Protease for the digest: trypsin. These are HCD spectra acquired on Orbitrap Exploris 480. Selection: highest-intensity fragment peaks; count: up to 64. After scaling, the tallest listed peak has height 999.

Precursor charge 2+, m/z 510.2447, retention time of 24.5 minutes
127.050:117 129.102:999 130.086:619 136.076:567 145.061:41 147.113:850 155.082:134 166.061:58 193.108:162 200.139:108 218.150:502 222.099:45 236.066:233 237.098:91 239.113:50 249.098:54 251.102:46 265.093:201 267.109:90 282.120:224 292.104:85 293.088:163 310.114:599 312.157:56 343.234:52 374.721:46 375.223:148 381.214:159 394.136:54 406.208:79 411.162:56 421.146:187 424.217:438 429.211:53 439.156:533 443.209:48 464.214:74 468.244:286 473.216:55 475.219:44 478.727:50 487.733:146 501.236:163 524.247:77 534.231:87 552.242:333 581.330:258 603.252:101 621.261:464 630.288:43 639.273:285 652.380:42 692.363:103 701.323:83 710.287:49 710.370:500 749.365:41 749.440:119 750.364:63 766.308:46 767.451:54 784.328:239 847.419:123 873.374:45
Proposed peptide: [Carbamidomethyl]-DHEISYAK
Probability correct: 75%
Close rivals: D[Carbamidomethyl]HEISYAK (10%)
Marked peaks (best match): 129.102: y1-18, 130.086: y1-17, 136.076: immonium Y, 145.061: a1, 147.113: y1, 200.139: y2-18, 218.150: y2, 239.113: internal-HE-28, 249.098: internal-HE-18, 251.102: internal-SY, 267.109: internal-HE, 282.120: a2, 292.104: b2-18, 310.114: b2, 381.214: y3, 411.162: a3, 421.146: b3-18, 424.217: y7(2+), 439.156: b3, 468.244: y4, 501.236: p-18(2+), 524.247: a4, 534.231: b4-18, 552.242: b4, 581.330: y5, 621.261: b5-18, 639.273: b5, 692.363: y6-18, 710.370: y6, 784.328: b6-18, 873.374: b7